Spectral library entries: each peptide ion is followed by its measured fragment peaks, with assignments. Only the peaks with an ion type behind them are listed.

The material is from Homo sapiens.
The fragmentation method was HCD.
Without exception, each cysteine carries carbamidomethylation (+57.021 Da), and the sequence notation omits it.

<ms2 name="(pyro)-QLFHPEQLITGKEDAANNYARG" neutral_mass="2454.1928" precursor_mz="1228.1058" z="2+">
<mass_to_charge>110.07 120.08 199.11 227.10 235.12 257.14 285.13 303.18 355.16 371.19 466.24 468.25 481.26 509.25 580.28 581.33 606.30 694.33 707.35 735.35 765.37 835.41 836.40 852.43 863.41 925.46 948.49 951.43 965.48 973.98 976.49 1033.51 1042.51 1061.58 1080.47 1089.57 1190.63 1208.57 1219.10 1219.59 1247.66 1265.59 1349.61 1350.62 1366.64 1375.74 1462.69 1479.72 1592.81 1619.81 1703.83 1720.87 1849.90 1929.95 1946.96 1947.96</mass_to_charge>
<I>100 13 3 8 7 18 3 2 26 2 3 22 87 77 6 5 3 3 6 21 4 7 28 3 35 3 8 7 5 24 30 20 9 3 10 18 3 14 6 18 2 28 3 4 50 3 3 25 12 2 3 8 4 4 24 33</I>
<ann>"imm. H" "imm. F" "int. PE-CO" "int. PE" "int. HP" "int. FH-CO" "int. FH" "y3+" "b3-NH3+" "int. EQL" "y4+" "int. PEQL" "a4+" "b4+" "y5+" "int. PEQLI" "b5+" "y6+" "a6+" "b6+" "y7+" "a7+" "y8+" "y16-NH3++" "b7+" "y17++" "a8+" "y9+" "y18-NH3++" "y18++" "b8+" "y19-H2O++" "y19++" "a9+" "y10+" "b9+" "b10+" "y11+" "precursor-H2O++" "precursor-NH3++" "b11+" "y12+" "y13-NH3+" "y13-NH3+ iso1" "y13+" "b12+" "y14-NH3+" "y14+" "y15+" "b14+" "y16-NH3+" "y16+" "y17+" "y18-NH3+" "y18+" "y18+ iso1"</ann>
</ms2>
Match confidence: near certain